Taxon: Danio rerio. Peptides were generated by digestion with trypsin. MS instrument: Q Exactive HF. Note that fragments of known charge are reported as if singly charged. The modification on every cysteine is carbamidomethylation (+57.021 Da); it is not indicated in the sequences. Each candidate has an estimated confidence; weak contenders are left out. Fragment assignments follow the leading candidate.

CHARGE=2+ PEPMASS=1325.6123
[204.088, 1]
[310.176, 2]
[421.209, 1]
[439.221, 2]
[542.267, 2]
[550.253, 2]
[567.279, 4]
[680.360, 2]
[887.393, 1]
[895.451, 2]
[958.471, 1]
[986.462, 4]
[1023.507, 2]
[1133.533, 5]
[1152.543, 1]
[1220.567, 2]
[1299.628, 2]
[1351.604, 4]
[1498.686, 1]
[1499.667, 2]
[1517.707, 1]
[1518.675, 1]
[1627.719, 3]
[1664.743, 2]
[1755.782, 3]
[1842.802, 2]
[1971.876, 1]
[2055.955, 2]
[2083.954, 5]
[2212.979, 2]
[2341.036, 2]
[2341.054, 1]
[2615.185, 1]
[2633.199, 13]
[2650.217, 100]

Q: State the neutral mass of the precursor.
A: Taking the proton mass 1.00728 off the m/z and then multiplying by 2 gives 2649.210 Da.

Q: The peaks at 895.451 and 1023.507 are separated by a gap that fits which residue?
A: The observed gap, 128.056, agrees with the residue mass of glutamine (Q), 128.059.

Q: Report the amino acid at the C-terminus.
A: Lysine, symbol K.

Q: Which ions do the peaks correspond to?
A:
310.18  y2 +YK
439.22  y3 +E
567.28  y4 +Q
680.36  y5 +I
895.45  y7 +SQ
1023.51  y8 +Q
1152.54  y9 +E
1299.63  y10 +F
1517.71  y12 +SM
1664.74  y13 +F
542.27  b6
887.39  b10
986.46  b11 +V
1133.53  b12 +F
1220.57  b13 +S
1351.60  b14 +M
1498.69  b15 +F
1627.72  b16 +E
1755.78  b17 +Q
1842.80  b18 +S
2083.95  b20 +QI
2341.05  b22 +QE
421.21  y3-H2O
550.25  y4-NH3
1499.67  y12-H2O
958.47  a11
2055.96  a20
2650.22  p

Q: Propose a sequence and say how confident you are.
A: RAAGGEGSSNVFSMFEQSQIQEYK [99%]

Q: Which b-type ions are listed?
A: b6, b10, b11, b12, b13, b14, b15, b16, b17, b18, b20 and b22.

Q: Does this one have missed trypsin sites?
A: 1 in total, after R1.